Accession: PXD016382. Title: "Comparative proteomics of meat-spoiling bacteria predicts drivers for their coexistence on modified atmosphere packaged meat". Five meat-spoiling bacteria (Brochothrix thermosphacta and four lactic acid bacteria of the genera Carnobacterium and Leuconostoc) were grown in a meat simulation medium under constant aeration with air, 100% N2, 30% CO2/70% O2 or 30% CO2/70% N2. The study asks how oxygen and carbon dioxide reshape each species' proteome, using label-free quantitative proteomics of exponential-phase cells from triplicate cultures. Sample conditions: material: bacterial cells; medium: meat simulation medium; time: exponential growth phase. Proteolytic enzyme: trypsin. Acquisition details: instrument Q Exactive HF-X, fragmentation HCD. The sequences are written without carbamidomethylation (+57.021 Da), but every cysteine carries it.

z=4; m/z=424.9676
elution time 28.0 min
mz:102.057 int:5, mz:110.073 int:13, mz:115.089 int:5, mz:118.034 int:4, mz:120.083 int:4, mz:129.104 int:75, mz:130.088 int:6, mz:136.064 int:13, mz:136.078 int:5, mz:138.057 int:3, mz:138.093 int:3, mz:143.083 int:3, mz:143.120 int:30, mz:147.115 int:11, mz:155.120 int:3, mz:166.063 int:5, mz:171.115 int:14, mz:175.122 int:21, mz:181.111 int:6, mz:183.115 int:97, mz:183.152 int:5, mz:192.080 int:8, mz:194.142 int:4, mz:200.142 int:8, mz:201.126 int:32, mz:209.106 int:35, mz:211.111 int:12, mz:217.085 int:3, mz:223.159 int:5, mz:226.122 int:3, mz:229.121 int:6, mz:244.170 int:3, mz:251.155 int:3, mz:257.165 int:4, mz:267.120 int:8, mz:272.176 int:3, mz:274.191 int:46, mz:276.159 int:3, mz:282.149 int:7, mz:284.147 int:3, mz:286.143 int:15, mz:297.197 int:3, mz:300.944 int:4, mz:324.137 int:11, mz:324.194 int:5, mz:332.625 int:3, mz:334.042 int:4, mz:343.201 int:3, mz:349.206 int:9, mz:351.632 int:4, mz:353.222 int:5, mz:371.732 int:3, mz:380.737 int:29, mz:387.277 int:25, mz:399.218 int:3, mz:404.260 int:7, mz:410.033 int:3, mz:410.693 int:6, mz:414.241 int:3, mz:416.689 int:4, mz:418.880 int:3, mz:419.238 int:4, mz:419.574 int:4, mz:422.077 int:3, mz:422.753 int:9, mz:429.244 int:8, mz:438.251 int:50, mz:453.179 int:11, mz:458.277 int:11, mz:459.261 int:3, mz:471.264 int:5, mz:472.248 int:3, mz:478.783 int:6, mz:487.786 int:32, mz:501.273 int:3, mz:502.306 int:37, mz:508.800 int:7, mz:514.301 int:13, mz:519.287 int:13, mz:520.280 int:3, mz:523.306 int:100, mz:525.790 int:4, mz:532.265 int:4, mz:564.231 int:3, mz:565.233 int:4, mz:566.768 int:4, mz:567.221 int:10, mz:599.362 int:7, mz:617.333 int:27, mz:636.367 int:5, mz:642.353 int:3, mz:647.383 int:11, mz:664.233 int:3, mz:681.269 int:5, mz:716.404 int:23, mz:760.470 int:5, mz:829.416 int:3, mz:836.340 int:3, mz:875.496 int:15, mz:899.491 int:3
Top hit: AHDENNTAKVN(+0.98)DIVR [very high]
Elemental formula: C69H113N23O27
Precursor mass error: +13.9 ppm
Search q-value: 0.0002
Residues the ladder does not order: A1-H2
Marked peaks:
- 102.06: imm. E
- 110.07: imm. H
- 175.12: y1
- 181.11: a2
- 194.14: y3^2
- 209.11: b2
- 257.17: y2-NH3
- 274.19: y2
- 324.14: b3
- 332.63: b6-NH3^2
- 343.20: int KVN(+0.98)
- 387.28: y3
- 414.24: y7-NH3^2
- 422.75: y7^2
- 453.18: b4
- 458.28: y8^2
- 502.31: y4
- 508.80: y9^2
- 567.22: b5
- 617.33: y5
- 681.27: b6
- 716.40: y6